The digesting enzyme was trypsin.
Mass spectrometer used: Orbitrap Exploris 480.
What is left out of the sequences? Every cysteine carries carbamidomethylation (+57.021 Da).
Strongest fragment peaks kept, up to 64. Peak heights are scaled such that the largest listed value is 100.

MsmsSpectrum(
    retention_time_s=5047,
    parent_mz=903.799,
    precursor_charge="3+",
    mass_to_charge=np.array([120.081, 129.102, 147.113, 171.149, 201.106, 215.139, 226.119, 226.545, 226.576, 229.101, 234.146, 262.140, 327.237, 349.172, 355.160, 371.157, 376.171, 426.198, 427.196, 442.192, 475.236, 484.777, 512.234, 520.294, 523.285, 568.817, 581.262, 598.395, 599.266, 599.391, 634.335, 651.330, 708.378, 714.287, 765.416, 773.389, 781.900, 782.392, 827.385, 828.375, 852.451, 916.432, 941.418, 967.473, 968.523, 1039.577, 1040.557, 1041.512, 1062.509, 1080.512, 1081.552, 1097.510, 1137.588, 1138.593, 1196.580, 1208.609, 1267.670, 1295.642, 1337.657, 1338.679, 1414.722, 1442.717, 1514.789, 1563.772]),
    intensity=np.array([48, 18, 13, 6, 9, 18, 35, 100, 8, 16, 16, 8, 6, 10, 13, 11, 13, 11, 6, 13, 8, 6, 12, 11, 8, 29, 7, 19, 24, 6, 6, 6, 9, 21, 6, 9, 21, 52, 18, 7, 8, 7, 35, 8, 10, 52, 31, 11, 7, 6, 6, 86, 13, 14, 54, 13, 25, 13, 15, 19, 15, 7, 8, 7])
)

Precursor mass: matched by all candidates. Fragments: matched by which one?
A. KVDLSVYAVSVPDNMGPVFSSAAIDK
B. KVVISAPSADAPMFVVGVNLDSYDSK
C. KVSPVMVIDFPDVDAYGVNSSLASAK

Best fit: B
Per candidate, the matched b and y ions number 2 for A, 22 for B and 1 for C.

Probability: 99%
Fragment ions: 1097.51 is y10, 1196.58 is y11, 1039.58 is b11, 120.08 is imm(F), 941.42 is y8, 568.82 is b12^2, 1267.67 is b13, 599.27 is y5, 714.29 is y6, 598.40 is b6, 827.39 is y7, 129.10 is y1-H2O, 229.10 is int(PM), 234.15 is y2, 1414.72 is b14, 147.11 is y1, 355.16 is int(ADAP), 442.19 is int(PSADA), 376.17 is int(PMF), 1295.64 is y12, 512.23 is y4, 371.16 is int(PSAD), 520.29 is b11^2, 349.17 is y3, 968.52 is b10, 201.11 is int(PM-CO), 475.24 is int(PMFV), 1442.72 is y13, 581.26 is y5-H2O, 634.34 is b13^2, 484.78 is b10^2, 327.24 is b3